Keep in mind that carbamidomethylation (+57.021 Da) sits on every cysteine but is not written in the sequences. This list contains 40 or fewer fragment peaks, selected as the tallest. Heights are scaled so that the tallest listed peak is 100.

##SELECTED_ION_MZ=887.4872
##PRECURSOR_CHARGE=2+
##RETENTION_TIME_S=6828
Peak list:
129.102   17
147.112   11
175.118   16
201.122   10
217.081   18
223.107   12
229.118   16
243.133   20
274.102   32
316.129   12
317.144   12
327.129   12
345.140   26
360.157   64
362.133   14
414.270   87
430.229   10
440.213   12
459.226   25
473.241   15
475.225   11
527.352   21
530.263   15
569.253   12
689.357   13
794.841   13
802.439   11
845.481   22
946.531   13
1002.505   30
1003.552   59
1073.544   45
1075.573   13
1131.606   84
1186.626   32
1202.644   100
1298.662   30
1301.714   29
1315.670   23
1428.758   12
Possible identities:
1. IDMLVAGAGTGGTITGIAR (highly likely)
Modified residues: none
Chemical formula: C75H132N22O25S
Calculated mass: 1772.9455 Da
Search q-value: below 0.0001
Residues whose order the peaks leave open: I1-D2, G7-A8, G11-A18
Assignments: y14 1202.644, y13 1131.606, b3 360.157, y11 1003.552, y15 1301.714, internal-DMLV 459.226, y9 845.481, b2 229.118, y1 175.118, b4 473.241, y10 946.531, internal-TGGT 317.144, a2 201.122
Likely interfering peptide: SEGALELADSSADLPGLK (2+), giving y1 147.112, b2 217.081, b3 274.102, b4 345.140, y4 414.270, y5 527.352, y10 1002.505, y11 1073.544, y12 1186.626, y13 1315.670, y14 1428.758

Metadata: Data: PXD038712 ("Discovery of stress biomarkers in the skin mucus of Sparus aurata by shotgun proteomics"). The biological material was derived from Sparus aurata. Experimental condition: material: skin mucus; treatment: hypoxia. The proteins underwent trypsin digestion. These spectra were measured on Q Exactive.